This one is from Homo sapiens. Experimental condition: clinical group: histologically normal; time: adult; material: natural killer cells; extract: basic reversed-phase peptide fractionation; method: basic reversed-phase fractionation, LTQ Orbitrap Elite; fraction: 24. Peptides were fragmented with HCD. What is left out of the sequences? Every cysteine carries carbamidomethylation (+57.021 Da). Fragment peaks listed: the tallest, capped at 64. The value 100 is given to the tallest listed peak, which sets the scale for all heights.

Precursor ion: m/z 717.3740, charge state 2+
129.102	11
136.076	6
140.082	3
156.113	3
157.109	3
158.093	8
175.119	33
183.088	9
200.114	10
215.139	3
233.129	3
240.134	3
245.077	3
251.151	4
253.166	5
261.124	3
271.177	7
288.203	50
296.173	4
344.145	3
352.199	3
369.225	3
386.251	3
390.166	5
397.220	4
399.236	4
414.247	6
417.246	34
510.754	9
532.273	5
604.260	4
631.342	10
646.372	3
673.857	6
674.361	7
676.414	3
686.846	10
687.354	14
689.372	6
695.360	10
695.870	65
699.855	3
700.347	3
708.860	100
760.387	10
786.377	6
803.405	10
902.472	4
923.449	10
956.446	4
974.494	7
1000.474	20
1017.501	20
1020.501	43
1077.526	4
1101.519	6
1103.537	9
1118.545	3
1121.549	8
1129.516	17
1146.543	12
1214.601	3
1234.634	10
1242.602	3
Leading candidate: (+43.01)-RLTPYEVDELR
Confidence in the match: almost certain
Could also be: none
Calculated monoisotopic mass: 1432.7310 Da
Matched intensity: 73%
Bonds covered: 10 of 10
Protein match: Probable ATP-dependent RNA helicase DDX17 (DDX17, Q92841)
Taxon: Homo sapiens
Precursor neutral mass: 1432.733 Da
Annotated peaks:
129.102	11 <?>
136.076	6 <immonium Y>
140.082	3 <?>
156.113	3 <?>
157.109	3 <y1-H2O>
158.093	8 <y1-NH3>
175.119	33 <y1>
183.088	9 <?>
200.114	10 <b1>
215.139	3 <int. LT>
233.129	3 <int. PY-CO>
240.134	3 <?>
245.077	3 <int. DE>
251.151	4 <?>
253.166	5 <?>
261.124	3 <int. PY>
271.177	7 <y2-NH3>
288.203	50 <y2>
296.173	4 <b2-NH3>
344.145	3 <int. EVD>
352.199	3 <?>
369.225	3 <?>
386.251	3 <a3>
390.166	5 <int. PYE>
397.220	4 <b3-NH3>
399.236	4 <y3-H2O>
414.247	6 <b3>
417.246	34 <y3>
510.754	9 <y8++>
532.273	5 <y4>
604.260	4 <int. PYEVD>
631.342	10 <y5>
646.372	3 <a5>
673.857	6 <?>
674.361	7 <b5>
676.414	3 <?>
686.846	10 <?>
687.354	14 <?>
689.372	6 <?>
695.360	10 <?>
695.870	65 <?>
699.855	3 <?>
700.347	3 <?>
708.860	100 <prec-NH3++>
760.387	10 <y6>
786.377	6 <b6-NH3>
803.405	10 <b6>
902.472	4 <b7>
923.449	10 <y7>
956.446	4 <?>
974.494	7 <?>
1000.474	20 <b8-NH3>
1017.501	20 <b8>
1020.501	43 <y8>
1077.526	4 <?>
1101.519	6 <?>
1103.537	9 <y9-H2O>
1118.545	3 <a9>
1121.549	8 <y9>
1129.516	17 <b9-NH3>
1146.543	12 <b9>
1214.601	3 <?>
1234.634	10 <y10>
1242.602	3 <b10-NH3>